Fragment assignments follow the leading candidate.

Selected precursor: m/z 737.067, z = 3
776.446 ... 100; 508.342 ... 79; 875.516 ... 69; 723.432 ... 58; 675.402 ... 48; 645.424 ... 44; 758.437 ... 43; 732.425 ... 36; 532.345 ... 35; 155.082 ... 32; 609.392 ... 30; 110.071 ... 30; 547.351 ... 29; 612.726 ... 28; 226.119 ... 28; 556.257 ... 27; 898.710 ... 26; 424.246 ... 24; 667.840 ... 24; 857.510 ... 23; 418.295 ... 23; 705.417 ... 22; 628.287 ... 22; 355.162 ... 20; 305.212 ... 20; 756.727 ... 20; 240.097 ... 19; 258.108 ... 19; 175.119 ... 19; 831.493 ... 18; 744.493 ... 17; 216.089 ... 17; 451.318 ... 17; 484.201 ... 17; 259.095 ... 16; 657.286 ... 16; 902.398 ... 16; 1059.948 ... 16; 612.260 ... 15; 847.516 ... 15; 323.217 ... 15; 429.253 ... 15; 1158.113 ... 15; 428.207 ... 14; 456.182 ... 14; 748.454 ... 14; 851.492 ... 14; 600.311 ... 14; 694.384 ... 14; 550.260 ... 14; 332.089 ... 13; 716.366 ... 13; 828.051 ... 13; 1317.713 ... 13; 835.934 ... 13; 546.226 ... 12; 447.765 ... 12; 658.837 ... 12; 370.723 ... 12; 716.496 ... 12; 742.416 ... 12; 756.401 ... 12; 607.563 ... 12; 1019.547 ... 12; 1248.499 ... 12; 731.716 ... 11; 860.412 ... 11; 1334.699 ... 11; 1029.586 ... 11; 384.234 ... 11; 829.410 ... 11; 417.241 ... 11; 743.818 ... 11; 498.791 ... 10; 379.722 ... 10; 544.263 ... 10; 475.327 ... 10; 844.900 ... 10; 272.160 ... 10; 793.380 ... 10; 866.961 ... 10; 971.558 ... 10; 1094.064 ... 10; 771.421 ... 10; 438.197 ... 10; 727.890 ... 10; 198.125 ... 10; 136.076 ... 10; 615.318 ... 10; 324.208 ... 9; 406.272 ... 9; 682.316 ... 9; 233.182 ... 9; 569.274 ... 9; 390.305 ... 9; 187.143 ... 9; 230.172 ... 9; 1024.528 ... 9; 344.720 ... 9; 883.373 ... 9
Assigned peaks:
451.318 → y1
508.342 → y2
609.392 → y3
723.432 → y4
851.492 → y5
1334.699 → y10
667.840 → y10^2+
418.295 → b1
547.351 → b2
675.402 → b3
776.446 → b4
875.516 → b5
1029.586 → b7
705.417 → y4-H2O
417.241 → y5-H2O^2+
658.837 → y10-H2O^2+
758.437 → b4-H2O
857.510 → b5-H2O
390.305 → a1
748.454 → a4
847.516 → a5
226.119 → int. PGA
240.097 → int. GAE-H2O
258.108 → int. GAE
355.162 → int. PGAE
484.201 → int. PGAEE
612.260 → int. PGAEEQ
Top candidate: (+304.21)-LEQTVPGAEEQNTGK(+304.21) (prob. 0.99)
Molecular formula: C82[13C]14H159N21[15N]4O33
Calculated mass: 2208.1883 Da
Bonds covered: 11 of 14
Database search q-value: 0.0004
Protein's organism: Homo sapiens
Neutral mass: 2208.179 Da

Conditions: The sample was obtained from Homo sapiens. Experimental condition: run type: fraction series; material: spinal cord tissue; extract: high-pH reversed-phase peptide fraction; fraction: 62. Digestion protease: trypsin. These are HCD spectra acquired on Orbitrap Astral.